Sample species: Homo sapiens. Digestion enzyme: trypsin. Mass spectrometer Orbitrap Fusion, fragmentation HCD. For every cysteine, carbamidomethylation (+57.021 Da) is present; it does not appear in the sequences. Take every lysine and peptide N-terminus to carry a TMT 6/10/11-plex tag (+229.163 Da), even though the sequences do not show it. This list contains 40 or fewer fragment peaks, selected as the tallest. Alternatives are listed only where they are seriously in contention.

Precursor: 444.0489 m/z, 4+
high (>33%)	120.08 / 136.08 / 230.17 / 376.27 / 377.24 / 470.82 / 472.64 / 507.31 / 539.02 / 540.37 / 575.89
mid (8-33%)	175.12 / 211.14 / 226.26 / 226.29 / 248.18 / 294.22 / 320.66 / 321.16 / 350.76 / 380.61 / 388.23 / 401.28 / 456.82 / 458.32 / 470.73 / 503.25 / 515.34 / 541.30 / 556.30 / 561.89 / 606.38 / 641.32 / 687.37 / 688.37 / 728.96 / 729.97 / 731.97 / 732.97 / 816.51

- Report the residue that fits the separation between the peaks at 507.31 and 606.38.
  Gap: 99.07 | Match: valine (V) | Residue mass: 99.07

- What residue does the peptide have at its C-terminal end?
  Lysine, symbol K.

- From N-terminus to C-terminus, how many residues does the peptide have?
  9 amino acid residues.

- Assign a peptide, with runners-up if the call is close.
  - KLTRPLVMK	almost certain, 99%

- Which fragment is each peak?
    376.27 y1 +K
  507.31 y2 +M
  606.38 y3 +V
  816.51 y5 +PL
  294.22 b1++ +K
  350.76 b2++ +L
  401.28 b3++ +T
  470.82 b4-NH3++
  575.89 b6-NH3++
  230.17 whole tag

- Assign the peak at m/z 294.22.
  m/z 294.22 is identified as b1++, representing the first residue (K), charge 2+.